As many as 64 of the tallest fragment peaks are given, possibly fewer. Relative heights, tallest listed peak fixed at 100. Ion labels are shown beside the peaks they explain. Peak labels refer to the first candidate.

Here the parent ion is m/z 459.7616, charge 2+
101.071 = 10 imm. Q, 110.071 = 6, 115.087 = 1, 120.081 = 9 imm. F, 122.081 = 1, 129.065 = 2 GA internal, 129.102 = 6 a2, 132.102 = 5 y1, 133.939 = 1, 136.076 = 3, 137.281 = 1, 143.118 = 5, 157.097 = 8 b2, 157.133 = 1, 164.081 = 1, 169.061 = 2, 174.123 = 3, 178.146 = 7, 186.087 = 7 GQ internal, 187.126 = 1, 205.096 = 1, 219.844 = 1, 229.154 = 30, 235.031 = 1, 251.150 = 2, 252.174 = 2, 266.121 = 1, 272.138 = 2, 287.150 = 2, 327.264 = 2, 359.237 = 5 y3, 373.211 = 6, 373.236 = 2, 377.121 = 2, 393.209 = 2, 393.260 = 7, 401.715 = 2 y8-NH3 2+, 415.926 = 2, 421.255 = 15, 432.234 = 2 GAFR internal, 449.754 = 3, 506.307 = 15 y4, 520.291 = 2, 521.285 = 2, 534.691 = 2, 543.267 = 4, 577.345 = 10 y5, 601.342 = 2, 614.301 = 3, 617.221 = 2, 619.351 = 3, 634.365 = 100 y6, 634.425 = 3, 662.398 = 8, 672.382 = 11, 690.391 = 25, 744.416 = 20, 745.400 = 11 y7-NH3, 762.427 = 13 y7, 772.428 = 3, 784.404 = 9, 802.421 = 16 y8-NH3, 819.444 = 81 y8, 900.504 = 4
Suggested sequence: VGQGAFRAL
Confidence: 0.99
PTMs: none | Backbone bonds with an ion: 7 of 8 | From protein: GH3 domain-containing protein (GHDC, Q8N2G8) | Taxon: Homo sapiens | Precursor neutral mass: 917.509 Da

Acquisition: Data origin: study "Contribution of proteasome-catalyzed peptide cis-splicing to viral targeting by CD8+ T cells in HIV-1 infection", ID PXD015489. Biological source: Homo sapiens. Sample conditions: strain: CD4.221 HLA-C*03:03 transfectant; material: B cell line cells; treatment: HIV-1 NL4-3 infection; extract: HLA class I-bound peptides (W6/32 immunoprecipitation). Protease: none. The mass spectrometer used for acquisition was Orbitrap Fusion Lumos.